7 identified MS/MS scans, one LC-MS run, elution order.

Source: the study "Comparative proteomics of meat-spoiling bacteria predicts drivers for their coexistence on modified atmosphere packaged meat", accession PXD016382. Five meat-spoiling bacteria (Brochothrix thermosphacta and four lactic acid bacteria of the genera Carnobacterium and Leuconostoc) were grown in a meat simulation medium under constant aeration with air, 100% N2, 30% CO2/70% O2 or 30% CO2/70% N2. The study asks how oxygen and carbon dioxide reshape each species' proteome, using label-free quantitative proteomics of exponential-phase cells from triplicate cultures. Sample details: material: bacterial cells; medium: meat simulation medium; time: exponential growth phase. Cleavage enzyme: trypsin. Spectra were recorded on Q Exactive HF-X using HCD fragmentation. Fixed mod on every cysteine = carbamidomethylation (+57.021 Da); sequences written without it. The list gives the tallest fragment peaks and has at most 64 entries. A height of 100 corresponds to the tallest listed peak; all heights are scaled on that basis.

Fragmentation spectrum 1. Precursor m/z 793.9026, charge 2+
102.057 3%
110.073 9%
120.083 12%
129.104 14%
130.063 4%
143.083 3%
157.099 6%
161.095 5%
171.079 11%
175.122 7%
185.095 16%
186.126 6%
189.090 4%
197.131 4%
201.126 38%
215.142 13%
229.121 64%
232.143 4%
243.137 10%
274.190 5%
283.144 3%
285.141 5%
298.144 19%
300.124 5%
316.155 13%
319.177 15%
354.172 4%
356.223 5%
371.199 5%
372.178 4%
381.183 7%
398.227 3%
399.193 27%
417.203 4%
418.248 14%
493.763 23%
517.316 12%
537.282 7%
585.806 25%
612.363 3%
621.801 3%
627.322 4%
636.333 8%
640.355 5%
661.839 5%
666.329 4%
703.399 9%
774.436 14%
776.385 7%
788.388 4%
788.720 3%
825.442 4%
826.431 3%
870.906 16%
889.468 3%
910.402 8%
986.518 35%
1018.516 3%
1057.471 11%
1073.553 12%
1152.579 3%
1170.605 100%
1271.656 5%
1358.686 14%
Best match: VESTPSPDAWVVSGR (very strong)
Identified fragments: immonium E = 102.057; PS-CO internal = 157.099; ST-CO internal = 161.095; ST-H2O internal = 171.079; y(1) = 175.122; PS internal = 185.095; ST internal = 189.090; a(2) = 201.126; b(2) = 229.121; y(2) = 232.143; b(3)-H2O = 298.144; SPD internal = 300.124; b(3) = 316.155; y(3) = 319.177; b(4)-H2O = 399.193; b(4) = 417.203; y(4) = 418.248; y(9)++ = 493.763; y(5) = 517.316; y(10)++ = 537.282; y(11)++ = 585.806; y(12)-H2O++ = 627.322; y(12)++ = 636.333; y(6) = 703.399; y(7) = 774.436; y(8) = 889.468; y(9) = 986.518; y(10) = 1073.553; y(11) = 1170.605; y(12) = 1271.656; y(13) = 1358.686
Probably mixed in: EILFHPNATDGKFDEETFNR, charge 3, m/z 794.06; its peaks: b(2) = 243.137; b(3) = 356.223; b(5) = 640.355; y(5) = 666.329; y(7) = 910.402; y(8) = 1057.471

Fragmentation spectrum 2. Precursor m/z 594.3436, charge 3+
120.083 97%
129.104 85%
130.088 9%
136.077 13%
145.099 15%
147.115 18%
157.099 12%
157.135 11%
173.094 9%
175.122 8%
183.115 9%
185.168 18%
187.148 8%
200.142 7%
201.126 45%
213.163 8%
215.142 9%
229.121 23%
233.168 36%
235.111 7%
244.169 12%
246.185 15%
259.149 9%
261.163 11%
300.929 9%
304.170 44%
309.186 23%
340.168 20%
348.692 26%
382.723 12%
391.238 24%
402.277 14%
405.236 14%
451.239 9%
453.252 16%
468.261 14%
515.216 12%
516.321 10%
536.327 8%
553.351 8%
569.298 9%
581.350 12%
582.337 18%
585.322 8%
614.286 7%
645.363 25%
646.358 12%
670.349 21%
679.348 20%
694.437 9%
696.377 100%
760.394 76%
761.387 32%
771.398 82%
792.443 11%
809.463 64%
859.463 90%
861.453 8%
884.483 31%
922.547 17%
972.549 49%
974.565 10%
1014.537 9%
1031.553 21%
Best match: DLKPQNILVDENGVVK (strong)
Identified fragments: y(1)-H2O = 129.104; y(1)-NH3 = 130.088; y(1) = 147.115; GV internal = 157.099; LV-CO internal = 185.168; a(2) = 201.126; LV internal = 213.163; b(2) = 229.121; y(2) = 246.185; PQN internal = 340.168; b(6)++ = 348.692; y(4) = 402.277; b(7)++ = 405.236; PQNI internal = 453.252; KPQN internal = 468.261; y(5) = 516.321; b(5) = 582.337; y(6) = 645.363; b(6)-NH3 = 679.348; b(6) = 696.377; y(7) = 760.394; b(7)-NH3 = 792.443; b(7) = 809.463; y(8) = 859.463; b(8) = 922.547; y(9) = 972.549

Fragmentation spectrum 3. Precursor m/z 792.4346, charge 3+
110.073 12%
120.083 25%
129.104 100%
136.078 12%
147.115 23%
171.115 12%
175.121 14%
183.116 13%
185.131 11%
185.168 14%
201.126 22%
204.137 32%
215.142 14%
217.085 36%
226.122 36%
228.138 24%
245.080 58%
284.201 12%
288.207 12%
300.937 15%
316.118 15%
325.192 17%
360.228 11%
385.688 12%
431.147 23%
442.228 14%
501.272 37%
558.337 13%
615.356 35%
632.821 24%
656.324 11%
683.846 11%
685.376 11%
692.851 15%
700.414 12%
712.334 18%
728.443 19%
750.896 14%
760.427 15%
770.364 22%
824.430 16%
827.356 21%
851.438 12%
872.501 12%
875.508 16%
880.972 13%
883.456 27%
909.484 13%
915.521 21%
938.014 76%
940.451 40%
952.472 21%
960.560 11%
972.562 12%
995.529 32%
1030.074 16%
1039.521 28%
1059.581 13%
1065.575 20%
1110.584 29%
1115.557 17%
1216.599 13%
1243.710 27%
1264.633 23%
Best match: SGLKDPNRPIGSFMFLGPTGVGK (very strong)
Identified fragments: immonium F = 120.083; y(1)-H2O = 129.104; y(1) = 147.115; y(2) = 204.137; y(4) = 360.228; b(5) = 501.272; y(6) = 558.337; y(7) = 615.356; b(13)++ = 685.376; y(8) = 728.443; b(14)++ = 750.896; b(15)++ = 824.430; y(9) = 875.508; b(16)++ = 880.972; b(17)++ = 909.484; y(18)++ = 938.014; y(19)++ = 995.529; y(20)++ = 1059.581

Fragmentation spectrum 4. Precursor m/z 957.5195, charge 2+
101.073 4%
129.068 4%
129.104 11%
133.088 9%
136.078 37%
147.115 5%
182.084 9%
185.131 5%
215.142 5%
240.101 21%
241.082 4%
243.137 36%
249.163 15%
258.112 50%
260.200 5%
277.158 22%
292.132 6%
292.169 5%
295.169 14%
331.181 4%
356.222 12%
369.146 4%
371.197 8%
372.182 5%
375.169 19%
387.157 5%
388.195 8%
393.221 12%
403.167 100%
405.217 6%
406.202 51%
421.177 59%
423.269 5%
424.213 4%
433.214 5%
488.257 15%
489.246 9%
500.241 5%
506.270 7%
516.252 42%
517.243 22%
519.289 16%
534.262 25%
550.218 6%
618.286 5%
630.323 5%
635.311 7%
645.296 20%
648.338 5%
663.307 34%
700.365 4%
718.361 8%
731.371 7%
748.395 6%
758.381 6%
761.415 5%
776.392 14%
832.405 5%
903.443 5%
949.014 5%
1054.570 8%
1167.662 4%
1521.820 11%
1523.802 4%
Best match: KYTPQEISAMTLQYLK (strong)
Identified fragments: immonium Q = 101.073; y(1)-H2O = 129.104; immonium Y = 136.078; y(1) = 147.115; y(2) = 260.200; b(2) = 292.169; b(3) = 393.221; y(3) = 423.269; y(13)++ = 761.415; parent-NH3++ = 949.014; y(9) = 1054.570; y(10) = 1167.662; y(13) = 1521.820

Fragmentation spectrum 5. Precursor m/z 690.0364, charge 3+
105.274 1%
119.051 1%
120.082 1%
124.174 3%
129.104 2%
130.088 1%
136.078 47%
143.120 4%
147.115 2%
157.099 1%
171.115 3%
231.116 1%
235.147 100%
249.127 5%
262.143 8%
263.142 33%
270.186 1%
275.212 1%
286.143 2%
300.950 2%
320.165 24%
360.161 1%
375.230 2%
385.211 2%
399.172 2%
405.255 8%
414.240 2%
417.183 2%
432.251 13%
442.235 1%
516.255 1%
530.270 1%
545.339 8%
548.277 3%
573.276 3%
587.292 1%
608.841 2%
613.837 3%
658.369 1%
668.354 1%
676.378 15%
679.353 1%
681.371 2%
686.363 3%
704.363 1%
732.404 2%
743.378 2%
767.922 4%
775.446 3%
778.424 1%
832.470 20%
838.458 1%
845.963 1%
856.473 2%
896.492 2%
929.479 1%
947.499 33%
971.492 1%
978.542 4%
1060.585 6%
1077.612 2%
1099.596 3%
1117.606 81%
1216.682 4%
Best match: EFTGVASGELVSIVMTGDKK (strong)
Identified fragments: immonium F = 120.082; y(1)-H2O = 129.104; y(1)-NH3 = 130.088; y(1) = 147.115; a(2) = 249.127; y(2) = 275.212; b(3)-H2O = 360.161; b(4)-H2O = 417.183; b(5)-H2O = 516.255; b(6)-H2O = 587.292; y(6) = 679.353; y(14)++ = 732.404; y(15)++ = 767.922; y(7) = 778.424; y(17)++ = 845.963; y(18)++ = 896.492; y(9) = 978.542; y(10)-NH3 = 1060.585; y(10) = 1077.612
Probably mixed in: YVGLDGVMLGIDK, charge 2, m/z 690.38; its peaks: y(2) = 262.143; b(2) = 263.142; b(3) = 320.165; y(3) = 375.230; y(4) = 432.251; y(5) = 545.339; b(5) = 548.277; y(6) = 676.378; y(7) = 775.446; y(8) = 832.470; y(9) = 947.499; y(11) = 1117.606; y(12) = 1216.682

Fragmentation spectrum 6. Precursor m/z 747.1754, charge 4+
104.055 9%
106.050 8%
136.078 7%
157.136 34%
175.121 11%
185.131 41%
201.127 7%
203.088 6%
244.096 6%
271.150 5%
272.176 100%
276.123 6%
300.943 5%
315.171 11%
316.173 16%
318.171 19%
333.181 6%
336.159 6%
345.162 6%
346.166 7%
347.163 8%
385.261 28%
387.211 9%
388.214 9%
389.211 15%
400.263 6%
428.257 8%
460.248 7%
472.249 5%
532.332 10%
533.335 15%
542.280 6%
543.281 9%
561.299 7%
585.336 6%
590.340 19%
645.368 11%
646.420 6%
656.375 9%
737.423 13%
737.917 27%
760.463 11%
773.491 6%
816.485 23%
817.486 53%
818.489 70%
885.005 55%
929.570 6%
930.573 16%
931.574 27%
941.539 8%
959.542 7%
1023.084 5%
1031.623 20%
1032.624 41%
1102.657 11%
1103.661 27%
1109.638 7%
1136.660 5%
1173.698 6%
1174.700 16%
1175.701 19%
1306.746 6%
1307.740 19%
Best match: LSNLLEVTAYIPGIGHNLQEHSVVLIR (strong)
Identified fragments: immonium Y = 136.078; y(1) = 175.121; b(2) = 201.127; b(3) = 315.171; a(4) = 400.263; b(4) = 428.257; y(16)+++ = 590.340; y(11)-H2O++ = 645.368; y(16)++ = 885.005; b(9) = 941.539; y(18)++ = 1023.084; y(10)-H2O = 1175.701; y(11) = 1307.740

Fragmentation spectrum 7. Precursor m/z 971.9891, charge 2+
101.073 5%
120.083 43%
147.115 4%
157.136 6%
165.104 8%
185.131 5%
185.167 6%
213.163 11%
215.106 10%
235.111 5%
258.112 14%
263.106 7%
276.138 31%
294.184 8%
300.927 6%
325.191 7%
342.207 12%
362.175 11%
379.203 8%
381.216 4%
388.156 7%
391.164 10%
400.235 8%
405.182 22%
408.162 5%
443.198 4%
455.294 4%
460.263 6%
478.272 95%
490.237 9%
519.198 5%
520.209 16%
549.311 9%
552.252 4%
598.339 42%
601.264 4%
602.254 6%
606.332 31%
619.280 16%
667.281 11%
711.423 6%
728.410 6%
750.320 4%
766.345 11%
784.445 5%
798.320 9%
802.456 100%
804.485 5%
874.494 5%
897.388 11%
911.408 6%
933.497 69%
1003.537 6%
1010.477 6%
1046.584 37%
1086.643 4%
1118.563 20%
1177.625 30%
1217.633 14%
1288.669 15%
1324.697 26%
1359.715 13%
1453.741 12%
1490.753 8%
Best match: VDFQEFMIMPVGAPSFK (very strong)
Identified fragments: immonium Q = 101.073; immonium F = 120.083; y(1) = 147.115; b(2) = 215.106; SF internal = 235.111; QE internal = 258.112; DF internal = 263.106; FQ internal = 276.138; y(2) = 294.184; PVGA internal = 325.191; b(3) = 362.175; y(3) = 381.216; DFQ internal = 391.164; FQE internal = 405.182; EFM internal = 408.162; y(4)-H2O = 460.263; y(4) = 478.272; b(4) = 490.237; DFQE internal = 520.209; y(5) = 549.311; FQEF internal = 552.252; b(5)-H2O = 601.264; b(5)-NH3 = 602.254; y(6) = 606.332; b(5) = 619.280; b(6) = 766.345; y(8)-H2O = 784.445; y(8) = 802.456; b(7) = 897.388; y(9) = 933.497; b(8) = 1010.477; y(10) = 1046.584; y(11) = 1177.625; y(12) = 1324.697; y(13) = 1453.741